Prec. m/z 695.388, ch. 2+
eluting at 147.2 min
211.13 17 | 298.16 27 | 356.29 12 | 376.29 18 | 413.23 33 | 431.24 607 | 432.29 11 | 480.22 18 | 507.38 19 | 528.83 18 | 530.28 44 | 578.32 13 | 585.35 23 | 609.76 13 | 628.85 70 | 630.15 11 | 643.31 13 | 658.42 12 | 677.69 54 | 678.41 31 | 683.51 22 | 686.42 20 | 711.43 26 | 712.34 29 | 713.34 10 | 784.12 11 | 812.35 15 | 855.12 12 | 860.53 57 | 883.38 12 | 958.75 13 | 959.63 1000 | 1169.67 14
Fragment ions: y4 431.24 | y5 +V 530.28 | b6 860.53 | b7 +V 959.63 | b9 +PL 1169.67 | y7-H2O 712.34 | y4 iso1 432.29 | y7-H2O iso1 713.34
Shortlist: {"(tmt)-SLETSLVPLSD": "90%"}
Modified residues: a TMT 6/10/11-plex tag on the N-terminus | Molecular formula: C58[13C]4H105N12[15N]O22 | Monoisotopic mass: 1388.7602 Da | Share of listed intensity explained: 77% | Cleavages seen: 3 of 10 | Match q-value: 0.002 | Termini: one end was not made by the enzyme | Order not shown by the fragments: S1-L6, P8-L9, S10-D11

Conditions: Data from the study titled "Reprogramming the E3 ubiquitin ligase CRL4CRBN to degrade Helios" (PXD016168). This one is from Homo sapiens. Sample details: run type: fraction series; strain: Jurkat; material: cells; health: T-cell acute lymphoblastic leukemia cell line; time: 4 hours; tmt channels: vehicle (DMSO) x3, ALV1 1 µM, ALV2 1 µM; fraction: 3. The enzyme used for digestion was trypsin. Acquired on Orbitrap Fusion Lumos with CID. MS2 resolution: low (0.5 m/z tolerance).